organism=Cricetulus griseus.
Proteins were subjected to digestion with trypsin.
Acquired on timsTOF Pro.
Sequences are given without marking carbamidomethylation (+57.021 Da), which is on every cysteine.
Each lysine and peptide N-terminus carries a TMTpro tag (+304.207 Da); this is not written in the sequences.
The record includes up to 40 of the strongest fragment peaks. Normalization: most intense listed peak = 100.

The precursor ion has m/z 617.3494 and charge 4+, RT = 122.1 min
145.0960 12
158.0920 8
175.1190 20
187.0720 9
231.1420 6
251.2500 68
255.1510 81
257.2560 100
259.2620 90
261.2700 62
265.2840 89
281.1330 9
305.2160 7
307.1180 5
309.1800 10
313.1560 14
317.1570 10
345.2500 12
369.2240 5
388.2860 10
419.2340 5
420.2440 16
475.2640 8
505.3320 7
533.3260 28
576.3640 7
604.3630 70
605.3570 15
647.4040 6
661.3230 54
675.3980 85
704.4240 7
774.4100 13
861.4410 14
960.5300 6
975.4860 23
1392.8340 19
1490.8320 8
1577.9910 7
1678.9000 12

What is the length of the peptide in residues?
The peptide is 18 residues long.

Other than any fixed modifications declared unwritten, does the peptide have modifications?
No, nothing to report.

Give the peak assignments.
{"b4+": 675.3980, "b3+": 604.3630, "y6+": 661.3230, "b2+": 533.3260, "y9+": 975.4860, "y1+": 175.1190, "b8+": 1392.8340, "b1+": 420.2440, "internal-GDK": 605.3570, "y8+": 861.4410, "y7+": 774.4100, "y13+": 1678.9000, "y4+": 475.2640, "y1-NH3+": 158.0920, "internal-GDKV": 704.4240, "cleaved tag": 305.2160, "a3+": 576.3640, "a2+": 505.3320, "a4+": 647.4040, "b7+": 960.5300}

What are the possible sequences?
DLAALGDKVNSLGETAQR
Assignment confidence: 99%

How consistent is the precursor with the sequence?
Compared with the calculated m/z (617.3507), the error amounts to -2.0 ppm.

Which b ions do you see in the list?
b1, b2, b3, b4, b7 and b8.